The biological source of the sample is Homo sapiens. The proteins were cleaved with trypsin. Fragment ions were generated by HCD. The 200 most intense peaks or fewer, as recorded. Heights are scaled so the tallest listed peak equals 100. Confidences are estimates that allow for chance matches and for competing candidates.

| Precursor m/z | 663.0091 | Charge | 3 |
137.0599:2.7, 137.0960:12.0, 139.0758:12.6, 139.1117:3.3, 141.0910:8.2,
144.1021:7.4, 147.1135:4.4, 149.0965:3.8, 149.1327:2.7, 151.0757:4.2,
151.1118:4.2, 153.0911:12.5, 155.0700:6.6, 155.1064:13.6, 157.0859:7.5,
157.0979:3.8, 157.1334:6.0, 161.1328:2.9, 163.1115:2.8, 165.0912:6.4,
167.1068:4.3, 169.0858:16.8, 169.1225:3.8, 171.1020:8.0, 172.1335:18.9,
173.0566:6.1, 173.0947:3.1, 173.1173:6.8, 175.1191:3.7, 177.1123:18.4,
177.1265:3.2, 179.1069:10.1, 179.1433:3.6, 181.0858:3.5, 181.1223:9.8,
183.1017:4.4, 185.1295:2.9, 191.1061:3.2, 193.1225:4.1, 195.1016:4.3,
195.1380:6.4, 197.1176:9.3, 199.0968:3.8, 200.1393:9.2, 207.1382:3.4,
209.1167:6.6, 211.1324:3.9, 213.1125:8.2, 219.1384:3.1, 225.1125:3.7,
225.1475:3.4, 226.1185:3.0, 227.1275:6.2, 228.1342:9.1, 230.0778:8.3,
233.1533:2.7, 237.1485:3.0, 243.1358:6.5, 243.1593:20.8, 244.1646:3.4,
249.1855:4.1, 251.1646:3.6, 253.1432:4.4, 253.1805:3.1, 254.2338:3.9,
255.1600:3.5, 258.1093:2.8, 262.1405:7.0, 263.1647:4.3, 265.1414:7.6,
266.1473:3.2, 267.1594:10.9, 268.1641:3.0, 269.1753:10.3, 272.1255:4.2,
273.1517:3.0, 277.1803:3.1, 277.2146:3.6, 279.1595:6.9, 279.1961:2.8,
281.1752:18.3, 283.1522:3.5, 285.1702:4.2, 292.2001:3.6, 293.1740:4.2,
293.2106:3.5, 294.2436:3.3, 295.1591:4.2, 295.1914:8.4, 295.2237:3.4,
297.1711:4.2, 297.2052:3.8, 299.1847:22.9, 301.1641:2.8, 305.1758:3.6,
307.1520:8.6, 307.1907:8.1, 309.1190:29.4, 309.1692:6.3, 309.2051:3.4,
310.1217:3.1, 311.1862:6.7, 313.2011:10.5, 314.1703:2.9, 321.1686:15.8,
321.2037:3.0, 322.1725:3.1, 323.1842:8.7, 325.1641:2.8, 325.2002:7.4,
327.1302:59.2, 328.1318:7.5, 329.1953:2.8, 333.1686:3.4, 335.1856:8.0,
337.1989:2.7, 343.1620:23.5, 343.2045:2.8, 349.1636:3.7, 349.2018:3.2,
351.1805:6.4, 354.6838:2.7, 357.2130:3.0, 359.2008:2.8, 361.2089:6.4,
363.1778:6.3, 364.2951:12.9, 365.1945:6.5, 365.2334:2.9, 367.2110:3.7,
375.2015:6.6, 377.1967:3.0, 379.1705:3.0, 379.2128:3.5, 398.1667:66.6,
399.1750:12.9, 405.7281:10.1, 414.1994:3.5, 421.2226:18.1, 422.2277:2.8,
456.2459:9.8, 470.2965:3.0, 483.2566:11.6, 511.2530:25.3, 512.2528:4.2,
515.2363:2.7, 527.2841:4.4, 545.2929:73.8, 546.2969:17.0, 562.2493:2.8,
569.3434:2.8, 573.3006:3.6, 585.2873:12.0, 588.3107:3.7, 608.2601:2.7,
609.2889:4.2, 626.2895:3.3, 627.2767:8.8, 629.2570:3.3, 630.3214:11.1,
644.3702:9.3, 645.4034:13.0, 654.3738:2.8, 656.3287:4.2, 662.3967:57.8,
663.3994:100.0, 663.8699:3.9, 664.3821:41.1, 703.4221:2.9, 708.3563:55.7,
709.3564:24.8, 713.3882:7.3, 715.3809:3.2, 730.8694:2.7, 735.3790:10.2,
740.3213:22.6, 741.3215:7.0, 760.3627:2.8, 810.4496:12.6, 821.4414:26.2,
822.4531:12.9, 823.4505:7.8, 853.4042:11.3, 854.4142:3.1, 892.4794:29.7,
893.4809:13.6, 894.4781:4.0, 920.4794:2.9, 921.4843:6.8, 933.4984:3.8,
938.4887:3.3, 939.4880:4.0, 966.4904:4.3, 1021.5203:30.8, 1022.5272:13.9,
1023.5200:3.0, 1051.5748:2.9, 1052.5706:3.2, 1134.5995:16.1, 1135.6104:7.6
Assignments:
147.1135  y1
262.1405  y2
273.1517  y5(2+)
309.1190  b3-H2O
310.1217  b3-H2O isotope
314.1703  int. LEA
327.1302  b3
328.1318  b3 isotope
343.1620  int. IND
354.6838  y6(2+)
361.2089  y3
398.1667  b4
414.1994  int. AIND
456.2459  int. INDL
483.2566  a5
511.2530  b5
512.2528  b5 isotope
527.2841  y5-H2O
545.2929  y5
546.2969  y5 isotope
708.3563  y6
709.3564  y6 isotope
740.3213  b7
741.3215  b7 isotope
821.4414  y7
853.4042  b8
854.4142  b8 isotope
892.4794  y8
893.4809  y8 isotope
894.4781  y8 2nd isotope
938.4887  y17(2+)
966.4904  b9
1021.5203  y9
1022.5272  y9 isotope
1134.5995  y10
1135.6104  y10 isotope
Sequences that fit: {"[Gln->pyro-Glu]-QSQAINDLLEAIYPSVDK": "very high, 99%"}
Chemical formula: C88H139N21O31
Theoretical neutral mass: 1985.9946 Da
Precursor mass error: +5.5 ppm
Explained intensity: 35%
Residues the ladder does not order: S2-Q3, N6-D7, P14-S15